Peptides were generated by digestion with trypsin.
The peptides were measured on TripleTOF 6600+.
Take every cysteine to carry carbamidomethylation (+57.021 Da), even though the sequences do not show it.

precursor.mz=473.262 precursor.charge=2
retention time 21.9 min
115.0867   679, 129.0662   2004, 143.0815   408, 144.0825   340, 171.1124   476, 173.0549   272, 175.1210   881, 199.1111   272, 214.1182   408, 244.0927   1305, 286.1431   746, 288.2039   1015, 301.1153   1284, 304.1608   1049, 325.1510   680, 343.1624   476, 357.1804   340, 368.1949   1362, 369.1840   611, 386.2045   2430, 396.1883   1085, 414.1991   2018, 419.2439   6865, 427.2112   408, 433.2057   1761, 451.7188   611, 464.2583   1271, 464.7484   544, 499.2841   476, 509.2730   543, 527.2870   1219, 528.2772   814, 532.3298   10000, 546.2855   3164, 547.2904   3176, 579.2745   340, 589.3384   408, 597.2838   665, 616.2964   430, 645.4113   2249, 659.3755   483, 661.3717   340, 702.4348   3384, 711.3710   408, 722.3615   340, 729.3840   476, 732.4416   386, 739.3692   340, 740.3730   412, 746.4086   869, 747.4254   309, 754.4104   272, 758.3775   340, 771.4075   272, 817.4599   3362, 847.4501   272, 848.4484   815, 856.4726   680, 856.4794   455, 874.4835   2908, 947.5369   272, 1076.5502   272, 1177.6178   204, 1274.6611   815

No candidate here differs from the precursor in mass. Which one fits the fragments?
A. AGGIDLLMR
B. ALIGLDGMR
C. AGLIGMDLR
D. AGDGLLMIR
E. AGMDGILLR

D, which is AGDGLLMIR.

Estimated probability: 0.99
Ion assignments: {"175.12": "y1", "288.20": "y2", "419.24": "y3", "532.33": "y4", "645.41": "y5", "702.43": "y6", "817.46": "y7", "874.48": "y8", "129.07": "b2", "244.09": "b3", "301.12": "b4", "414.20": "b5", "527.29": "b6", "771.41": "b8", "856.47": "y8-H2O", "396.19": "b5-H2O", "509.27": "b6-H2O", "386.20": "a5", "464.26": "parent-H2O^2+", "464.75": "parent-NH3^2+", "171.11": "int. GL", "173.05": "int. GD", "286.14": "int. DGL", "343.16": "int. GDGL"}